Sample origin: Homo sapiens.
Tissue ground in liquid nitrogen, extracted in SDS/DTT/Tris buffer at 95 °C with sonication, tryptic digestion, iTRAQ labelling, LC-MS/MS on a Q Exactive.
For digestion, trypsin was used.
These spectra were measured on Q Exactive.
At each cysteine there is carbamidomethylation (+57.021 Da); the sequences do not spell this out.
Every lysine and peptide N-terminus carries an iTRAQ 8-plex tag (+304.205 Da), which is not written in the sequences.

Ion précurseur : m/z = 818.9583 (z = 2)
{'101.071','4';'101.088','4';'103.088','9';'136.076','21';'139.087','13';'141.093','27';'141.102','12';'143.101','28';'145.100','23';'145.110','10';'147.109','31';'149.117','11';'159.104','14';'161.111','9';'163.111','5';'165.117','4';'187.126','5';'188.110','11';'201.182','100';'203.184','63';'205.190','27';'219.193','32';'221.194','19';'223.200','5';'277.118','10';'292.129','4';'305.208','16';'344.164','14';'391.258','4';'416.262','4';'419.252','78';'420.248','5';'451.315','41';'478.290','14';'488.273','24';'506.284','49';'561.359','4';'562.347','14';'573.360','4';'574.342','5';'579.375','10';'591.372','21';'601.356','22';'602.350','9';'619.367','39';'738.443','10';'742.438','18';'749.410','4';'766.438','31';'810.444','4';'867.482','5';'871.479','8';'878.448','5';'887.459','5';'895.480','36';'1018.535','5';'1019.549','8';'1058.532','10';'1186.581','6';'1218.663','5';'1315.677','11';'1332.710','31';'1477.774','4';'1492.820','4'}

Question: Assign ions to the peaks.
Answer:
* 451.315 = y1
* 579.375 = y2
* 742.438 = y3
* 871.479 = y4
* 1018.535 = y5
* 1218.663 = y7
* 419.252 = b1
* 506.284 = b2
* 619.367 = b3
* 766.438 = b4
* 895.480 = b5
* 1058.532 = b6
* 1186.581 = b7
* 561.359 = y2-H2O
* 562.347 = y2-NH3
* 488.273 = b2-H2O
* 601.356 = b3-H2O
* 602.350 = b3-NH3
* 749.410 = b4-NH3
* 878.448 = b5-NH3
* 391.258 = a1
* 478.290 = a2
* 591.372 = a3
* 738.443 = a4
* 867.482 = a5
* 810.444 = prec-NH3++
* 277.118 = internal FE
* 292.129 = internal YQ
* 101.071 = immonium Q
* 136.076 = immonium Y
* 305.208 = tag ion

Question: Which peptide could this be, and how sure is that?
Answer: NSLFEYQK, near certain

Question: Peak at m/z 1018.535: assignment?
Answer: It is y5 at m/z 1018.535: the last 5 residues (FEYQK), charge 1+.

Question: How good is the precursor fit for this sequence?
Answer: The expected m/z is 818.9614, making the error -3.7 ppm.

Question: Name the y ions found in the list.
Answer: y1, y2, y3, y4, y5 and y7.